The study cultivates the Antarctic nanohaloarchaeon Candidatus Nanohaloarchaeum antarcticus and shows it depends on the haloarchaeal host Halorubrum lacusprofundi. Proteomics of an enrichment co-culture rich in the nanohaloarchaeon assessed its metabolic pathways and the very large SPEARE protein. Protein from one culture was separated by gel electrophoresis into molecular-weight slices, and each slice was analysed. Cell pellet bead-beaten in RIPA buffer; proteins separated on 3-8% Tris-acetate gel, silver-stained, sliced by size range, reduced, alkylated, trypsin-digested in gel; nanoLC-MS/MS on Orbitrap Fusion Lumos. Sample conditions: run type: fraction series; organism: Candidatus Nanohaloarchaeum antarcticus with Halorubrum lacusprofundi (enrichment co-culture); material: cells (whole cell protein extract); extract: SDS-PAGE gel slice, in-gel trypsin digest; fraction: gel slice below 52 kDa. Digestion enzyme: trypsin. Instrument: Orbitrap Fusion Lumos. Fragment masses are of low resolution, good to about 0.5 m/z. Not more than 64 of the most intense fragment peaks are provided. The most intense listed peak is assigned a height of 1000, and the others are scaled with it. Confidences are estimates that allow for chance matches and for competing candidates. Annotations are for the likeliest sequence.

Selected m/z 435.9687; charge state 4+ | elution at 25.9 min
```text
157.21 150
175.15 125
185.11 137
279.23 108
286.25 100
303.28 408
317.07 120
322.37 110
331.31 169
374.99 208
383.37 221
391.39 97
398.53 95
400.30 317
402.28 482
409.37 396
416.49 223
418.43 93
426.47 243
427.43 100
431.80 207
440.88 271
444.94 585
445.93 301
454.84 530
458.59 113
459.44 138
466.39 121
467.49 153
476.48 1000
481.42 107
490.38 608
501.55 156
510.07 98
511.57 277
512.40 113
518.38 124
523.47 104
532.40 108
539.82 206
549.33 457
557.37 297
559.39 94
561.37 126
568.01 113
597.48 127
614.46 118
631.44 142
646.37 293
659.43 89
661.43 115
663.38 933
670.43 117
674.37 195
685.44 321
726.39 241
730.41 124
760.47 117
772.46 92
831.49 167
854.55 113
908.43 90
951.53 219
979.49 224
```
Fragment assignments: 175.15 y1, 303.28 y2, 331.31 b6^2, 374.99 b7^2, 402.28 y3, 431.80 precursor-18^4, 454.84 b8^2, 481.42 b9-18^2, 490.38 b9^2, 539.82 b10^2, 549.33 y4, 646.37 y5-17, 661.43 b6 or b12-18^2, 663.38 y5, 670.43 b12^2, 730.41 b7-18, 908.43 b8, 979.49 b9
Suggested sequence: LHSHSVSC[Carbamidomethyl]AVNFVQR (99%)
Modifications: carbamidomethylation on C8; Elemental formula: C74H117N25O22S; Calculated monoisotopic mass: 1739.8526 Da; Mass error: -3.9 ppm; Cleavages seen: 9 of 14; Observed mass: 1739.846 Da